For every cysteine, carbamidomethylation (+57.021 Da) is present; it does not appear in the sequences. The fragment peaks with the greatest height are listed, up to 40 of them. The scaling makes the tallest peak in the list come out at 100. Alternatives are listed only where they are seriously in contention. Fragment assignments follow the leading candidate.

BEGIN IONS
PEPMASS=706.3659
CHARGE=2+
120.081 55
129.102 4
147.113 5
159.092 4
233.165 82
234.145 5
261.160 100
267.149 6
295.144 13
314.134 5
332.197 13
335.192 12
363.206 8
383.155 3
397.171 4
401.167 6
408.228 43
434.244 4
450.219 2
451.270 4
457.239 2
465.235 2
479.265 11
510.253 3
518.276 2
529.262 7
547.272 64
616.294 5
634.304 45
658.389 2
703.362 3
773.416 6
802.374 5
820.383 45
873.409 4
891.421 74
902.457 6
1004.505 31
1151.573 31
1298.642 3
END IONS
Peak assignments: 147.113 -> y1 +K | 234.145 -> y2 +S | 335.192 -> y3 +T | 450.219 -> y4 +D | 547.272 -> y5 +P | 634.304 -> y6 +S | 820.383 -> y7 +W | 891.421 -> y8 +A | 1004.505 -> y9 +I | 1151.573 -> y10 +F | 1298.642 -> y11 +F | 261.160 -> b2 +IF | 408.228 -> b3 +F | 129.102 -> y1-18 | 529.262 -> y5-18 | 616.294 -> y6-18 | 802.374 -> y7-18 | 873.409 -> y8-18 | 233.165 -> a2 | 267.149 -> internal FF-28 | 295.144 -> internal FF | 314.134 -> internal PDT | 332.197 -> internal FIA | 401.167 -> internal SPDT | 479.265 -> internal FFIA | 518.276 -> internal FIAW | 120.081 -> immonium F | 159.092 -> immonium W
Ranking:
* IFFIAWSPDTSK (prob. 99%)
Chemical formula: C69H98N14O18; Error: -0.8 ppm; Explained intensity: 93%; Backbone bonds with an ion: 11 of 11

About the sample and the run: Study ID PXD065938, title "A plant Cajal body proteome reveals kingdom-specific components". Sampled organism(s): Nicotiana benthamiana. Sample details: material: leaf; extract: streptavidin-enriched biotinylated proteins; treatment: biotin labelling; method: Q Exactive HF, top7; pooled peak list. Protease for the digest: trypsin. The software merged each recognised isotope cluster into one peak at charge 1.